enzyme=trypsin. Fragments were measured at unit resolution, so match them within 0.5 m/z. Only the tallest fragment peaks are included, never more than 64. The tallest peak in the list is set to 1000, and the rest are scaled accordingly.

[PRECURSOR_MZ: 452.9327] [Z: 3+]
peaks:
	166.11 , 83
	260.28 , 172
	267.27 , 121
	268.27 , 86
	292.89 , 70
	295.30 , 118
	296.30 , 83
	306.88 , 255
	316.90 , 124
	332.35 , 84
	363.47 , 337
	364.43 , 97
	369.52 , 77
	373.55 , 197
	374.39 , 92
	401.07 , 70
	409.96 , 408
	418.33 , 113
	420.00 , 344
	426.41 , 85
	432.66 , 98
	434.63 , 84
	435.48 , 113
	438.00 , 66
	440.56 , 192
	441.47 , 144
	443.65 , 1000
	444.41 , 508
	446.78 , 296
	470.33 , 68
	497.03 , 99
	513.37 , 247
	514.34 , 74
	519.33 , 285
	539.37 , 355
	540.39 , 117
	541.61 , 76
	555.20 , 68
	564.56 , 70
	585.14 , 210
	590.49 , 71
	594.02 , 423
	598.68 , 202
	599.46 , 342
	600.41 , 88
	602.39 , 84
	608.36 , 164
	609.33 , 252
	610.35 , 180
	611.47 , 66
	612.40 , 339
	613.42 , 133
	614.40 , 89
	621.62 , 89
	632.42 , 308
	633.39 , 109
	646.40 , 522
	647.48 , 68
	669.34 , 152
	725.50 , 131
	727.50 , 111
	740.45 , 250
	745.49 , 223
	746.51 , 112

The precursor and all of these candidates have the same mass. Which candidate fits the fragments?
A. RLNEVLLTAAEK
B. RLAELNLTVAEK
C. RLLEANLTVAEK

The answer is RLNEVLLTAAEK, option A. The b and y ions that match come to 16 for A, 4 for B and 2 for C.

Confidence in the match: very high, 99%
Interpreted peaks: b5²⁺ 306.88 | y6²⁺ 316.90 | b6²⁺ 363.47 | y7²⁺ 373.55 | y4 418.33 | b7²⁺ 420.00 | b8²⁺ 470.33 | b9-H2O²⁺ 497.03 | b4 513.37 | b4 13C 514.34 | y5 519.33 | b5 612.40 | b5 13C 613.42 | y6 632.42 | y6 13C 633.39 | b6 725.50 | y7 745.49 | y7 13C 746.51